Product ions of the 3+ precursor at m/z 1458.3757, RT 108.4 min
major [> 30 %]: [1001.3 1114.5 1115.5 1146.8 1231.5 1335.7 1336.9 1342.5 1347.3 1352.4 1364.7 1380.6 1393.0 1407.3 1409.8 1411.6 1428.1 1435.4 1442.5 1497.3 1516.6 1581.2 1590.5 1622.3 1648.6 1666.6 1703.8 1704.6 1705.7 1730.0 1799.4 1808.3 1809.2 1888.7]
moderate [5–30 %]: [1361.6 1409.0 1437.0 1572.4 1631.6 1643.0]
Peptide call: [Carbamidomethyl]-FLGPEIFFHPEFANPDFTQPISEVVDEVIQNC[Carbamidomethyl]PIDVR
Estimated confidence: 25%
Other possibilities: FLGPEIFFH[Carbamidomethyl]PEFANPDFTQPISEVVDEVIQNC[Carbamidomethyl]PIDVR, probability 5%; none of these, probability 70%
The fragments leave the site open.
Precursor neutral mass: 4372.105 Da
Assigned peaks, assuming the first: 1114.5 = y(9)+, 1342.5 = y(11)+, 1001.3 = y(8)+, 1703.8 = b(14)+, 1335.7 = y(23)++, 1704.6 = b(14)+ iso1, 1393.0 = y(24)++, 1115.5 = y(9)+ iso1, 1581.2 = b(27)++, 1428.1 = y(25)++, 1516.6 = b(26)++, 1808.3 = b(31)++, 1146.8 = b(19)++, 1409.0 = b(24)++

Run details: Cleaved with trypsin. Note that fragmentation was by CID. Fragment masses are of low resolution, good to about 0.5 m/z.